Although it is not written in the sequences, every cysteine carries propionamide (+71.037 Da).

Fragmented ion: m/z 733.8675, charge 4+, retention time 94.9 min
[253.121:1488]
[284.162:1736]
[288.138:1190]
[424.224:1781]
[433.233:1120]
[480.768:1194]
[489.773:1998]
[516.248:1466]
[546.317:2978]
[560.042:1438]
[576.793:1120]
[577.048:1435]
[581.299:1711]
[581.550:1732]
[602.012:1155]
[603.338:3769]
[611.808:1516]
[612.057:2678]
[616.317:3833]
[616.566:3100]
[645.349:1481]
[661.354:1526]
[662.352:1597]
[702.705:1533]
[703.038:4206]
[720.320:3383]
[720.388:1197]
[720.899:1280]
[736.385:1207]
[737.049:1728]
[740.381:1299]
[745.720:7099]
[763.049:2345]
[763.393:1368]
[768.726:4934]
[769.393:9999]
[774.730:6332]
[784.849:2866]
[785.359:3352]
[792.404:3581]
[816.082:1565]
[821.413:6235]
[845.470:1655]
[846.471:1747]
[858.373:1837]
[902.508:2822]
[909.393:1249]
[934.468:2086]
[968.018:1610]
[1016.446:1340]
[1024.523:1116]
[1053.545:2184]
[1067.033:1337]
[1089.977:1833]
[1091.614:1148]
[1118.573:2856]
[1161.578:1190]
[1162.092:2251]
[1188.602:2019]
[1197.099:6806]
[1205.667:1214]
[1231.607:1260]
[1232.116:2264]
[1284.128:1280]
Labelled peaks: {"253.121": "y2", "424.224": "b8-H2O²⁺", "433.233": "b8²⁺", "480.768": "b9-H2O²⁺", "489.773": "b9²⁺", "546.317": "b10²⁺", "603.338": "b11²⁺", "645.349": "b17³⁺", "702.705": "b19³⁺", "720.388": "b13²⁺", "745.720": "b20³⁺", "774.730": "b21³⁺", "845.470": "b15²⁺", "1053.545": "b19²⁺", "1091.614": "b10", "1161.578": "b21²⁺", "1188.602": "b22-NH3²⁺", "1197.099": "b22²⁺", "1205.667": "b11", "1284.128": "b23²⁺"}
Top candidate: NSKPVHTTILNPHIHLMGDESACIAY
P(correct): 0.99
Modified residues: only the fixed ones
Molecular formula: C128H202N36O39S2
Calculated monoisotopic mass: 2931.4371 Da
Mass error: +1.3 ppm
Matched intensity: 33%
Cleavages seen: 13 of 25
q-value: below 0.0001
Protein match: Calcium/calmodulin-dependent protein kinase type II subunit alpha (CAMK2A, Q9UQM7)
Taxon: Homo sapiens
Measured neutral mass: 2931.441 Da
Peptide ends: one end was not made by the enzyme
Order not shown by the fragments: N1-T8, P12-H13, I14-H15, L16-M17, G18-D19, A25-Y26

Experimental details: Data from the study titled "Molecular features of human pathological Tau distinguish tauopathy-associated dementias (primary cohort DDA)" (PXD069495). The sample derives from Homo sapiens. Recorded for this sample: material: cerebral cortex; clinical group: chronic traumatic encephalopathy; extract: sarkosyl-insoluble fraction. Proteins were cut into peptides with trypsin. Mass spectrometer: timsTOF Pro.